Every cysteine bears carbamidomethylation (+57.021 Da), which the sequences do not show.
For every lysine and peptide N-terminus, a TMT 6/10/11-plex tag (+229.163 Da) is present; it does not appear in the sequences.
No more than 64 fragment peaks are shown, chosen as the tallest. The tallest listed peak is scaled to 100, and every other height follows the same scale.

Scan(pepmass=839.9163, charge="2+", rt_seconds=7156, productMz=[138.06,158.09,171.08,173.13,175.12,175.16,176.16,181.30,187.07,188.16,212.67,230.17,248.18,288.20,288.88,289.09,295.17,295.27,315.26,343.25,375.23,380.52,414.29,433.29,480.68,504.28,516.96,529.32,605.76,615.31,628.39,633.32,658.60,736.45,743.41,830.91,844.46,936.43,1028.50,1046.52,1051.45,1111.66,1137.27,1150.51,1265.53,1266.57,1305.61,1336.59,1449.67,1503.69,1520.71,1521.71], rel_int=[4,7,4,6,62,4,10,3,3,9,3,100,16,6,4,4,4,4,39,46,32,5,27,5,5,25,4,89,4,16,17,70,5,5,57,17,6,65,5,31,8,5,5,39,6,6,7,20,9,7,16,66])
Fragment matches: y1-NH3 at 158.09, y1 at 175.12, int AD at 187.07, cleaved tag at 230.17, y2 at 288.20, a1 at 315.26, b1 at 343.25, y3 at 375.23, b2 at 414.29, y4 at 504.28, b3 at 529.32, y5-H2O at 615.31, b4 at 628.39, y5 at 633.32, b5 at 743.41, parent-H2O++ at 830.91, b6 at 844.46, y8 at 936.43, b8 at 1046.52, y9 at 1051.45, y10 at 1150.51, y12 at 1336.59
Call: LADVDTSDEESIR
Probability: 99%
Chemical formula: C66[13C]4H116N17[15N]O29
Error: -4.7 ppm
Bond coverage: 11 of 12
Species: Homo sapiens
Peptide ends: one end was not made by the enzyme
Residues whose order the peaks leave open: S7-D8

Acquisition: The biological material was derived from Homo sapiens. Experimental condition: material: lung tissue; clinical group: never-smoker lung adenocarcinoma without EGFR or ALK alteration; extract: tryptic peptides, high-pH reversed-phase fraction, global proteome; fraction: 5. The enzyme used for digestion was trypsin. Spectra were recorded on Q Exactive using HCD fragmentation.